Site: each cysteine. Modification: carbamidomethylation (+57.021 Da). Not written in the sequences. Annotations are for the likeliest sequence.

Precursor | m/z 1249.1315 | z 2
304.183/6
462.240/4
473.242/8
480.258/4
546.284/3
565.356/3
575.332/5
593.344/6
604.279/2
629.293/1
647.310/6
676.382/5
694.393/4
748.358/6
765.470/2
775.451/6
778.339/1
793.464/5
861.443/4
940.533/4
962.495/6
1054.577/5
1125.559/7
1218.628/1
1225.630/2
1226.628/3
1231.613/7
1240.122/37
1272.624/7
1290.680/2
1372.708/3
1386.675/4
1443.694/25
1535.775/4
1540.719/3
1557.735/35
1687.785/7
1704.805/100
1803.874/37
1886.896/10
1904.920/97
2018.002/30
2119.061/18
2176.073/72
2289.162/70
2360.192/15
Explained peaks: 462.24 is internal TVFN | 480.26 is b5 | 575.33 is b6-H2O | 593.34 is b6 | 629.29 is y6-H2O | 647.31 is y6 | 676.38 is b7-H2O | 694.39 is b7 | 748.36 is y7 | 765.47 is a8 | 775.45 is b8-H2O | 793.46 is b8 | 861.44 is y8 | 940.53 is b9 | 962.50 is y9 | 1054.58 is b10 | 1125.56 is y10 | 1225.63 is b12 | 1240.12 is p-H2O^2 | 1272.62 is y11 | 1372.71 is b13 | 1386.68 is y12 | 1443.69 is y13 | 1535.78 is b14 | 1540.72 is y14-NH3 | 1557.74 is y14 | 1687.79 is y15-NH3 | 1704.81 is y15 | 1803.87 is y16 | 1886.90 is y17-H2O | 1904.92 is y17 | 2018.00 is y18 | 2119.06 is y19 | 2176.07 is y20 | 2289.16 is y21 | 2360.19 is y22
Peptide call: HALGTITVFNGNFYTLTTGANER
Estimated probability: 99%
Also possible: nothing close
Modified residues: none
Theoretical neutral mass: 2496.2397 Da
Precursor mass error: +3.5 ppm
Explained intensity: 95%
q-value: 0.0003
Species: Arabidopsis thaliana
Neutral mass: 2496.248 Da

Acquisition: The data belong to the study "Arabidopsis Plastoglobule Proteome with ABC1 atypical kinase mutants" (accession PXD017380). Sample origin: Arabidopsis thaliana. Conditions of this sample: strain: Col-0; time: 2.5 weeks growth; medium: soil, 16 hour photoperiod. Protease: trypsin. Acquired on Q Exactive.